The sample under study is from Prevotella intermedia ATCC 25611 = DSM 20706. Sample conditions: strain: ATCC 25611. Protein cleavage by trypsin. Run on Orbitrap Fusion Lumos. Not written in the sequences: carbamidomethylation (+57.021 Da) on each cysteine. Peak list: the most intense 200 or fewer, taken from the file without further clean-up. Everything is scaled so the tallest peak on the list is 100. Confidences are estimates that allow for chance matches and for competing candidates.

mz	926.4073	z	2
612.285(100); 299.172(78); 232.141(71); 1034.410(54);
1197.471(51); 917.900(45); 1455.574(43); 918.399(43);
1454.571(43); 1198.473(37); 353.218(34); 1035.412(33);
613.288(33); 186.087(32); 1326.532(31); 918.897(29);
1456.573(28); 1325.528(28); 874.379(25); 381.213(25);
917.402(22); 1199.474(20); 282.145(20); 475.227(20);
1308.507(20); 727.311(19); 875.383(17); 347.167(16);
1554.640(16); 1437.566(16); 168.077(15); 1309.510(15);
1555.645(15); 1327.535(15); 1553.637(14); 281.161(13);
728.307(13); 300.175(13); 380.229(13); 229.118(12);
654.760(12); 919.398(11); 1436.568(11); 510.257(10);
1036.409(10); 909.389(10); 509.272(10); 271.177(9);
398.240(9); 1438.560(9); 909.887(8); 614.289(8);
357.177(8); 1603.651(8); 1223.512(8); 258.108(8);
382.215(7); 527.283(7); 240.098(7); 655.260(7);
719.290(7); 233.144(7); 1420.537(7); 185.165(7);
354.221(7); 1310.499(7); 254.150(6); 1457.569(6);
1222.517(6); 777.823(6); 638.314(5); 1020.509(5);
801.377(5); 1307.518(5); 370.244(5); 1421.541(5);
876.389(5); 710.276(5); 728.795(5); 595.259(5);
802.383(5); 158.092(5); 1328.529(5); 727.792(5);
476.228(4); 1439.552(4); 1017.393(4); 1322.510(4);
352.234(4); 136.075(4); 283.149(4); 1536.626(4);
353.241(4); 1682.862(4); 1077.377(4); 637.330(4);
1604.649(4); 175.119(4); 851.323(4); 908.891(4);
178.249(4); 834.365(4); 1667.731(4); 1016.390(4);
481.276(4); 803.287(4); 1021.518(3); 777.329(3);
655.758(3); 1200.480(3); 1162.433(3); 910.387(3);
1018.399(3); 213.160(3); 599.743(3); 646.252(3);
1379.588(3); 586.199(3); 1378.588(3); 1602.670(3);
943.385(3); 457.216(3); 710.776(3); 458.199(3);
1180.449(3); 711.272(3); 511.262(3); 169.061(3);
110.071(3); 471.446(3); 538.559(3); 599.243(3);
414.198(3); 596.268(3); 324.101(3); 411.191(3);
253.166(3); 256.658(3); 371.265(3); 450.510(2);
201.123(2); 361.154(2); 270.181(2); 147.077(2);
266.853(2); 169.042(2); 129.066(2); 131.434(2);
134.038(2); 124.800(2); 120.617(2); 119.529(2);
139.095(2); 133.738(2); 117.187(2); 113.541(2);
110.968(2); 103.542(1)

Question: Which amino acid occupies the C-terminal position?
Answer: Arginine (R).

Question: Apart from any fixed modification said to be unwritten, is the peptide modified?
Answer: Negative.

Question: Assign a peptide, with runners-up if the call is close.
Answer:
  QGLVEQYCFDHQDGR (0.99)

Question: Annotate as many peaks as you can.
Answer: 110.071 (immonium H), 136.075 (immonium Y), 158.092 (a2), 168.077 (b2-H2O), 169.061 (b2-NH3), 175.119 (y1), 185.165 (internal LV-CO), 186.087 (b2), 201.123 (internal VE-CO), 213.160 (internal LV), 229.118 (internal VE), 232.141 (y2), 233.144 (y2+i), 240.098 (internal EQ-H2O), 258.108 (internal EQ), 270.181 (internal GLV), 271.177 (a3), 281.161 (b3-H2O), 282.145 (b3-NH3), 283.149 (b3-NH3+i), 299.172 (b3), 300.175 (b3+i), 324.101 (internal YC), 347.167 (y3), 357.177 (internal VEQ), 370.244 (a4), 380.229 (b4-H2O), 381.213 (b4-NH3), 382.215 (b4-NH3+i), 398.240 (b4), 457.216 (y4-H2O), 458.199 (y4-NH3), 475.227 (y4), 476.228 (y4+i), 509.272 (b5-H2O), 510.257 (b5-NH3), 511.262 (b5-NH3+i), 527.283 (b5), 586.199 (internal YCFD), 595.259 (y5-NH3), 599.243 (y9^2), 599.743 (y9^2+i), 612.285 (y5), 613.288 (y5+i), 614.289 (y5+2i), 637.330 (b6-H2O), 638.314 (b6-NH3), 654.760 (y10-NH3^2), 655.260 (y10-NH3^2+i), 655.758 (y10-NH3^2+2i), 727.311 (y6), 727.792 (y11^2), 777.329 (y12^2), 801.377 (b7-NH3), 802.383 (b7-NH3+i), 874.379 (y7), 875.383 (y7+i), 876.389 (y7+2i), 917.402 (parent-H2O^2), 917.900 (parent-NH3^2), 918.399 (parent-NH3^2+i), 918.897 (parent-NH3^2+2i), 919.398 (parent-NH3^2+3i), 1016.390 (y8-H2O), 1017.393 (y8-NH3), 1018.399 (y8-NH3+i), 1034.410 (y8), 1035.412 (y8+i), 1036.409 (y8+2i), 1180.449 (y9-NH3), 1197.471 (y9), 1198.473 (y9+i), 1199.474 (y9+2i), 1200.480 (y9+3i), 1222.517 (b10-H2O), 1223.512 (b10-NH3), 1307.518 (y10-H2O), 1308.507 (y10-NH3), 1309.510 (y10-NH3+i), 1325.528 (y10), 1326.532 (y10+i), 1327.535 (y10+2i), 1328.529 (y10+3i), 1436.568 (y11-H2O), 1437.566 (y11-H2O+i), 1438.560 (y11-H2O+2i), 1439.552 (y11-H2O+3i), 1454.571 (y11), 1455.574 (y11+i), 1456.573 (y11+2i), 1457.569 (y11+3i), 1536.626 (y12-NH3), 1553.637 (y12), 1554.640 (y12+i), 1555.645 (y12+2i), 1602.670 (b13-H2O), 1603.651 (b13-NH3), 1604.649 (b13-NH3+i)

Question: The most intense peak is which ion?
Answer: What appears at m/z 612.285 is y5, namely the last 5 residues (HQDGR), charge 1+.

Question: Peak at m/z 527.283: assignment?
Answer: The ion observed at m/z 527.283 is b5. It represents the first 5 residues (QGLVE), charge 1+.

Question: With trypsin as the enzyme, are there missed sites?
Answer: No missed cleavages.

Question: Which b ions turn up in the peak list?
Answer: b2, b3, b4 and b5.